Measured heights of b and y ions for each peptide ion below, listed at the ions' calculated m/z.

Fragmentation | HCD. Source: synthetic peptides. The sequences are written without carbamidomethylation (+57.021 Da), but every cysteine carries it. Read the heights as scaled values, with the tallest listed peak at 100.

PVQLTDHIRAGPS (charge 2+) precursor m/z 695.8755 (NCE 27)
{197.128, 26} <b(2)+>
{203.103, 23} <y(2)+>
{260.124, 8} <y(3)+>
{325.187, 100} <b(3)+>
{331.161, 18} <y(4)+>
{369.206, 6} <y(7)++>
{438.271, 24} <b(4)+>
{477.244, 5} <y(9)++>
{487.262, 37} <y(5)+>
{530.799, 5} <b(9)++>
{594.828, 5} <b(11)++>
{597.815, 81} <y(11)++>
{600.346, 20} <y(6)+>
{643.354, 7} <b(12)++>
{647.349, 32} <y(12)++>
{654.346, 20} <b(6)+>
{737.405, 44} <y(7)+>
{791.405, 23} <b(7)+>
{852.432, 39} <y(8)+>
{904.489, 21} <b(8)+>
{953.480, 91} <y(9)+>
{1060.590, 7} <b(9)+>
{1066.564, 43} <y(10)+>
{1194.623, 28} <y(11)+>

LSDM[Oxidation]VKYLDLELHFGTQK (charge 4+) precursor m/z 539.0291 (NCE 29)
{147.113, 12} <y(1)+>
{201.123, 11} <b(2)+>
{275.171, 2} <y(2)+>
{316.150, 1} <b(3)+>
{359.188, 6} <y(6)++>
{415.730, 8} <y(7)++>
{433.241, 5} <y(4)+>
{480.251, 2} <y(8)++>
{483.752, 1} <b(8)++>
{525.269, 1} <b(13)+++>
{536.793, 14} <y(9)++>
{562.254, 2} <b(5)+>
{564.310, 1} <y(14)+++>
{580.309, 11} <y(5)+>
{594.306, 8} <y(10)++>
{613.322, 7} <y(15)+++>
{650.848, 5} <y(11)++>
{651.664, 27} <y(16)+++>
{680.675, 100} <y(17)+++>
{717.368, 8} <y(6)+>
{732.380, 6} <y(12)++>
{787.400, 1} <b(13)++>
{796.428, 5} <y(13)++>
{830.452, 3} <y(7)+>
{845.962, 3} <y(14)++>
{853.412, 2} <b(7)+>
{959.495, 2} <y(8)+>
{1081.523, 1} <b(9)+>
{1323.650, 1} <b(11)+>

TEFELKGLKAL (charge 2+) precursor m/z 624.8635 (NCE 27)
{132.102, 9} <y(1)+>
{203.139, 33} <y(2)+>
{231.098, 100} <b(2)+>
{331.234, 19} <y(3)+>
{371.763, 3} <y(7)++>
{378.166, 17} <b(3)+>
{501.340, 21} <y(5)+>
{507.209, 27} <b(4)+>
{509.818, 84} <y(9)++>
{523.798, 20} <b(9)++>
{559.316, 75} <b(10)++>
{574.340, 14} <y(10)++>
{620.293, 12} <b(5)+>
{629.434, 33} <y(6)+>
{742.519, 32} <y(7)+>
{748.388, 3} <b(6)+>
{805.409, 9} <b(7)+>
{871.561, 31} <y(8)+>
{918.493, 39} <b(8)+>
{1018.630, 72} <y(9)+>
{1046.588, 19} <b(9)+>
{1117.625, 3} <b(10)+>
{1147.672, 2} <y(10)+>

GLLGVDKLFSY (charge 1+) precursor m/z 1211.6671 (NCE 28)
{171.113, 1} <b(2)+>
{269.113, 1} <y(2)+>
{284.197, 5} <b(3)+>
{341.218, 12} <b(4)+>
{416.182, 1} <y(3)+>
{440.287, 18} <b(5)+>
{529.266, 1} <y(4)+>
{555.314, 11} <b(6)+>
{657.361, 17} <y(5)+>
{683.409, 18} <b(7)+>
{772.388, 17} <y(6)+>
{796.493, 100} <b(8)+>
{871.456, 3} <y(7)+>
{928.477, 10} <y(8)+>
{943.561, 65} <b(9)+>
{1030.593, 29} <b(10)+>
{1041.562, 7} <y(9)+>
{1154.646, 1} <y(10)+>

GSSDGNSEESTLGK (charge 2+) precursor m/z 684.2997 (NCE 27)
{145.061, 25} <b(2)+>
{147.113, 33} <y(1)+>
{204.134, 60} <y(2)+>
{317.218, 32} <y(3)+>
{418.266, 21} <y(4)+>
{505.298, 39} <y(5)+>
{612.273, 46} <y(12)++>
{634.341, 29} <y(6)+>
{763.383, 47} <y(7)+>
{850.415, 100} <y(8)+>
{964.458, 36} <y(9)+>
{1021.480, 59} <y(10)+>
{1136.507, 35} <y(11)+>
{1223.539, 20} <y(12)+>

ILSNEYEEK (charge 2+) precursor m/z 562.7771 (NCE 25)
{147.113, 1} <y(1)+>
{227.175, 32} <b(2)+>
{276.155, 3} <y(2)+>
{314.207, 3} <b(3)+>
{405.198, 2} <y(3)+>
{406.177, 1} <y(6)++>
{428.250, 1} <b(4)+>
{449.693, 2} <y(7)++>
{506.235, 5} <y(8)++>
{557.293, 1} <b(5)+>
{568.261, 4} <y(4)+>
{697.304, 3} <y(5)+>
{720.356, 1} <b(6)+>
{811.347, 7} <y(6)+>
{849.399, 1} <b(7)+>
{898.379, 100} <y(7)+>
{978.441, 1} <b(8)+>
{1011.463, 18} <y(8)+>

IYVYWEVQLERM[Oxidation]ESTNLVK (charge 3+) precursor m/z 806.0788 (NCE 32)
{147.113, 13} <y(1)+>
{246.181, 15} <y(2)+>
{277.155, 100} <b(2)+>
{331.198, 2} <y(6)++>
{359.265, 4} <y(3)+>
{376.223, 25} <b(3)+>
{473.308, 3} <y(4)+>
{547.287, 1} <y(9)++>
{574.356, 1} <y(5)+>
{611.808, 2} <y(10)++>
{661.388, 6} <y(6)+>
{668.350, 4} <y(11)++>
{732.380, 7} <y(12)++>
{781.914, 13} <y(13)++>
{846.435, 23} <y(14)++>
{939.475, 40} <y(15)++>
{1021.007, 42} <y(16)++>
{1070.541, 32} <y(17)++>
{1152.073, 9} <y(18)++>
{1222.610, 1} <y(10)+>

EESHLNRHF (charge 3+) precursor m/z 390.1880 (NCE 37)
{166.086, 53} <y(1)+>
{287.148, 8} <y(4)++>
{303.145, 36} <y(2)+>
{343.690, 6} <y(5)++>
{412.220, 26} <y(6)++>
{459.246, 19} <y(3)+>
{502.239, 6} <b(8)++>
{573.289, 88} <y(4)+>
{686.373, 100} <y(5)+>
{823.432, 7} <y(6)+>

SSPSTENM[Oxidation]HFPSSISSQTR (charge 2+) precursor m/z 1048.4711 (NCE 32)
{175.119, 4} <y(1)+>
{276.167, 2} <y(2)+>
{491.257, 3} <y(4)+>
{578.289, 11} <y(5)+>
{691.373, 3} <y(6)+>
{754.352, 4} <y(13)++>
{778.405, 6} <y(7)+>
{865.437, 4} <y(8)+>
{869.397, 4} <y(15)++>
{961.439, 22} <y(17)++>
{962.490, 100} <y(9)+>
{987.384, 8} <b(9)+>
{1109.559, 32} <y(10)+>
{1134.452, 13} <b(10)+>
{1246.617, 15} <y(11)+>
{1393.653, 2} <y(12)+>

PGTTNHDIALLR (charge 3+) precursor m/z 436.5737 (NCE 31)
{155.081, 29} <b(2)+>
{175.119, 44} <y(1)+>
{256.129, 13} <b(3)+>
{288.203, 10} <y(2)+>
{304.643, 19} <b(6)++>
{362.156, 85} <b(7)++>
{401.287, 19} <y(3)+>
{418.698, 5} <b(8)++>
{419.251, 33} <y(7)++>
{471.220, 13} <b(5)+>
{472.324, 71} <y(4)+>
{476.272, 12} <y(8)++>
{526.796, 19} <y(9)++>
{577.320, 21} <y(10)++>
{585.408, 64} <y(5)+>
{605.831, 100} <y(11)++>
{700.435, 72} <y(6)+>
{837.494, 14} <y(7)+>
{951.537, 8} <y(8)+>

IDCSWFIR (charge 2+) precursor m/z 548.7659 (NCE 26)
{175.119, 16} <y(1)+>
{229.118, 34} <b(2)+>
{288.203, 18} <y(2)+>
{389.149, 13} <b(3)+>
{434.710, 36} <y(6)++>
{435.271, 27} <y(3)+>
{621.351, 33} <y(4)+>
{708.383, 51} <y(5)+>
{868.413, 85} <y(6)+>
{983.440, 100} <y(7)+>

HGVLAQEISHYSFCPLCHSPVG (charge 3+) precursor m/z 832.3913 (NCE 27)
{195.088, 44} <b(2)+>
{272.160, 100} <y(3)+>
{294.156, 38} <b(3)+>
{359.193, 34} <y(4)+>
{407.240, 22} <b(4)+>
{478.277, 16} <b(5)+>
{536.780, 47} <b(10)++>
{606.336, 17} <b(6)+>
{618.312, 43} <b(11)++>
{656.282, 14} <y(6)+>
{661.828, 27} <b(12)++>
{735.362, 31} <b(13)++>
{735.378, 31} <b(7)+>
{815.378, 64} <b(14)++>
{848.462, 29} <b(8)+>
{866.419, 40} <y(8)+>
{920.446, 30} <b(16)++>
{935.495, 33} <b(9)+>
{1000.461, 38} <b(17)++>
{1009.448, 16} <y(17)++>
{1026.450, 27} <y(9)+>
{1044.967, 15} <y(18)++>
{1068.991, 26} <b(18)++>
{1101.509, 17} <y(19)++>
{1112.507, 45} <b(19)++>
{1151.043, 15} <y(20)++>
{1179.554, 31} <y(21)++>
{1260.550, 28} <y(11)+>
{1423.613, 26} <y(12)+>

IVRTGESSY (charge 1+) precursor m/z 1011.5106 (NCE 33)
{213.160, 21} <b(2)+>
{369.261, 47} <b(3)+>
{643.257, 16} <y(6)+>
{656.373, 100} <b(6)+>
{830.437, 35} <b(8)+>

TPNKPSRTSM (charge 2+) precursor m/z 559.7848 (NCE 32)
{199.108, 9} <b(2)+>
{403.713, 5} <y(7)++>
{460.735, 6} <y(8)++>
{509.261, 30} <y(9)++>
{678.324, 100} <y(6)+>
{806.419, 14} <y(7)+>
{920.462, 21} <y(8)+>